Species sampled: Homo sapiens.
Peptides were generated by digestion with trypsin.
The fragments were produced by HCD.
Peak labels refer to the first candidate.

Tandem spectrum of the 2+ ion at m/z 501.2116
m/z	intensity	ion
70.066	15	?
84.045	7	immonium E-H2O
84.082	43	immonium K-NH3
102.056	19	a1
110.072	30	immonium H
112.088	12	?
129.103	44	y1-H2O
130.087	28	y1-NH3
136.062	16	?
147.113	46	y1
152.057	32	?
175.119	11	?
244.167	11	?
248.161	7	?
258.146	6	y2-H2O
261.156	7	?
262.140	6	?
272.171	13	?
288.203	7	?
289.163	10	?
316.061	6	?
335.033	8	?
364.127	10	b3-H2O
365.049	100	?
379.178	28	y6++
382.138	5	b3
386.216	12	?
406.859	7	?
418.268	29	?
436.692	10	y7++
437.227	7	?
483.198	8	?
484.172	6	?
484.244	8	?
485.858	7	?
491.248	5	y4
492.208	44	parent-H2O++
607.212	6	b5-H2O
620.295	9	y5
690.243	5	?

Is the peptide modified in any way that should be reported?
No, none.

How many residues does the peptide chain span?
Residues: 8.

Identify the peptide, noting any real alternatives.
EDHENTEK (very strong, 99%)

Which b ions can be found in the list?
b3.

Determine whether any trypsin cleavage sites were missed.
No missed cleavages.

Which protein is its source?
Transport and Golgi organization protein 1 homolog (MIA3, Q5JRA6), residues 878 to 885.

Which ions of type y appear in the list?
y1, y4, y5, y6 and y7.